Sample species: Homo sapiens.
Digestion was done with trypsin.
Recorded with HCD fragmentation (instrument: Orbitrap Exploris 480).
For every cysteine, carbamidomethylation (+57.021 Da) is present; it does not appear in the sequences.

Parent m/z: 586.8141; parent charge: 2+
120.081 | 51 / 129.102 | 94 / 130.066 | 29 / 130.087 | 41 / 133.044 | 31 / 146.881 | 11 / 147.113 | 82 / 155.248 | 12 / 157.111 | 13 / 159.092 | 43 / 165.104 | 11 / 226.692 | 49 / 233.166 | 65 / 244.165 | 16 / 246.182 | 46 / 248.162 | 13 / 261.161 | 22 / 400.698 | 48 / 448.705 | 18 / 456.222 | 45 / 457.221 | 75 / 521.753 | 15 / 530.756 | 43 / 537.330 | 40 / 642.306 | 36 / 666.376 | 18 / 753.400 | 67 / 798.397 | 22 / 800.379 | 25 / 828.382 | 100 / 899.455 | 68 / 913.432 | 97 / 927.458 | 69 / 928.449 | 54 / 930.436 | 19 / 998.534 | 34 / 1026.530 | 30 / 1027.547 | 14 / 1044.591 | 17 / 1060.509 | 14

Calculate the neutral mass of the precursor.
The calculation (m/z − 1.00728) × 2 returns 1171.614 Da.

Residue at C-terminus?
Lysine, symbol K.

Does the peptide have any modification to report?
Modifications to report: none.

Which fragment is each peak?
129.102 [y1-H2O], 130.087 [y1-NH3], 147.113 [y1], 159.092 [imm W], 246.182 [y2], 456.222 [b4], 642.306 [b5], 828.382 [b6], 899.455 [a7], 927.458 [b7], 1026.530 [b8]

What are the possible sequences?
RPSDWWVVK, secure